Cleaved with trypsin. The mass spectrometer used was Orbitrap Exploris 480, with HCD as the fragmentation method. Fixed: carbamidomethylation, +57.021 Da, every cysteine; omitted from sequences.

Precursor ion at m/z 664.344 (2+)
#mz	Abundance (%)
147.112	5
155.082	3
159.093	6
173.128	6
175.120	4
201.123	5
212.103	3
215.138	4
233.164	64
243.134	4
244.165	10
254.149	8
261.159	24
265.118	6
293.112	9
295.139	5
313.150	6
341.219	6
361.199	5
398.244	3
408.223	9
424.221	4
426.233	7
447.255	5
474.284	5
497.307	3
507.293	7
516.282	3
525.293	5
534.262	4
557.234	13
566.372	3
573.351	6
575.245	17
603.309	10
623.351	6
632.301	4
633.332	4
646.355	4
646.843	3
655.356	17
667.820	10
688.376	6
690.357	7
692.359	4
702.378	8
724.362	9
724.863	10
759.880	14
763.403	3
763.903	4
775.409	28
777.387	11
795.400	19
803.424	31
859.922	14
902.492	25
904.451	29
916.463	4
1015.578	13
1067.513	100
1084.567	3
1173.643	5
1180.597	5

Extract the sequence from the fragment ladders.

The precursor at m/z 664.344 with charge 2+ has a neutral mass of 1326.673 Da.

The y ions, taken from the C-terminus, build up from water plus a proton (19.018):
y1 175.120: +156.102 = R
y2 361.199: +186.079 = W
y3 474.284: +113.085 = L/I
y4 573.351: +99.067 = V
y5 688.376: +115.025 = D
y6 775.409: +87.033 = S
y7 904.451: +129.042 = E
y8 1067.513: +163.062 = Y
y9 1180.597: +113.084 = L/I
MH+ exceeds the last y ion by 147.08, corresponding to F

The b-ion series, read from the N-terminus, with a start of 1.007 (one proton):
b2 261.159: +260.152 = a gap consistent with F + L/I
b3 424.221: +163.062 = Y

FIYESDVLWR matches; calculated mass 1326.661 Da. The steps do not tell L from I, so the letters chosen there are not shown by the ladders.

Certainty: 0.90
Ion assignments: 159.093: imm W; 175.120: y1; 233.164: a2; 261.159: b2; 265.118: YE-28 internal; 293.112: YE internal; 361.199: y2; 424.221: b3; 474.284: y3; 534.262: y8^2+; 573.351: y4; 688.376: y5; 775.409: y6; 904.451: y7; 1067.513: y8; 1180.597: y9